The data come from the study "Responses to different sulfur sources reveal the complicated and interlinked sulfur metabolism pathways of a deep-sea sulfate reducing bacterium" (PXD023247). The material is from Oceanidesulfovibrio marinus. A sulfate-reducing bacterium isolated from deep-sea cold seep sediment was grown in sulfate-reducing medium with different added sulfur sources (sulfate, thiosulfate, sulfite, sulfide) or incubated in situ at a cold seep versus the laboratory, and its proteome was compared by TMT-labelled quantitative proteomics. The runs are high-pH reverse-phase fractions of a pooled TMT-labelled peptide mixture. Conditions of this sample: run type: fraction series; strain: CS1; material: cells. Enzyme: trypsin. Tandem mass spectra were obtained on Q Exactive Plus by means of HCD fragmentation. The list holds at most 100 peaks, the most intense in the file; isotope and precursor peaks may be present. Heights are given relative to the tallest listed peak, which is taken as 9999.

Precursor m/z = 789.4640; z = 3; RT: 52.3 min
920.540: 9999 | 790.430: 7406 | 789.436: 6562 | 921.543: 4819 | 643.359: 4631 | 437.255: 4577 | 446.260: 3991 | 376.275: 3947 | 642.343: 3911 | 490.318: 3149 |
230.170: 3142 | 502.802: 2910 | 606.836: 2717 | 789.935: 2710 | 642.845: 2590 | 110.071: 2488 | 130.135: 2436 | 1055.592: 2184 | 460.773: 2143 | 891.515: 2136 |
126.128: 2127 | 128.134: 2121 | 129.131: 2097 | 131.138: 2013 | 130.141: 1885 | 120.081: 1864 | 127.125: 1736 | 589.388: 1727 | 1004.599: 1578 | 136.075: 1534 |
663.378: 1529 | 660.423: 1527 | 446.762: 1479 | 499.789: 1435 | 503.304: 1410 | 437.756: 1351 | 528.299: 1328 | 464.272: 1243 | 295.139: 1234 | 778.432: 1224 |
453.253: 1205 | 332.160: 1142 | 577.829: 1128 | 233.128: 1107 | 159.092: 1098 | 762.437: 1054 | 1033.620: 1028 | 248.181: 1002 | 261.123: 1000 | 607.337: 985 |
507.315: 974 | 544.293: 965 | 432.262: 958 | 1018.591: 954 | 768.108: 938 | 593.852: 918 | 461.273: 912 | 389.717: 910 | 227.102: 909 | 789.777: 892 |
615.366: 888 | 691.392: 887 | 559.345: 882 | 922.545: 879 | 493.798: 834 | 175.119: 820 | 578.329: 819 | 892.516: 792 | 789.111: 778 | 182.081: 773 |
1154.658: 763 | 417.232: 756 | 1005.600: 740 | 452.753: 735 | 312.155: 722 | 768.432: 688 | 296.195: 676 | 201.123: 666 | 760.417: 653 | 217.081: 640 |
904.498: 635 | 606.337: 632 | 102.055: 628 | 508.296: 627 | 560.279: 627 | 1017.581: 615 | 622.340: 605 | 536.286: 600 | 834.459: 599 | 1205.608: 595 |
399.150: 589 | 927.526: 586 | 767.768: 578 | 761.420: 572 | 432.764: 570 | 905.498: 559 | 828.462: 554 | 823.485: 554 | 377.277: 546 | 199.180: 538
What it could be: {"K(tmt)GFESIIISEIPYAVNK(tmt)": "good", "(tmt)-KGFESIIISEIPYAVNK(tmt)": "speculative"}
Localization is not certain.
Theoretical neutral mass: 2365.3663 Da
Error: +1.6 ppm
Intensity explained: 54%
Bond coverage: 12 of 16
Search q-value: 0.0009
Order taken from the database: K1-E4, S9-E10
Annotated peaks (top candidate):
y1: 376.275
y2: 490.318
y3: 589.388
y4: 660.423
y5: 823.485
y6: 920.540
y6²⁺: 460.773
y7: 1033.620
b4: 691.392
b5: 778.432
b5²⁺: 389.717
b6: 891.515
b6²⁺: 446.260
b7: 1004.599
b7²⁺: 502.802
b8²⁺: 559.345
b5-H2O: 760.417
b6-H2O²⁺: 437.255
b7-H2O²⁺: 493.798
b9-H2O²⁺: 593.852
internal SI: 201.123
internal ES: 217.081
internal PY-CO: 233.128
internal PY: 261.123
internal PYA: 332.160
imm. E: 102.055
imm. F: 120.081
imm. Y: 136.075
intact tag: 230.170
tag reporter: 126.128
tag reporter: 127.125
tag reporter: 128.134
tag reporter: 129.131
tag reporter: 130.135
tag reporter: 130.141
tag reporter: 131.138
y1 M+1: 377.277
b6-H2O²⁺ M+1: 437.756
b6²⁺ M+1: 446.762
y6²⁺ M+1: 461.273
b7²⁺ M+1: 503.304
b5-H2O M+1: 761.420
b6 M+1: 892.516
y6 M+1: 921.543
y6 M+2: 922.545
b7 M+1: 1005.600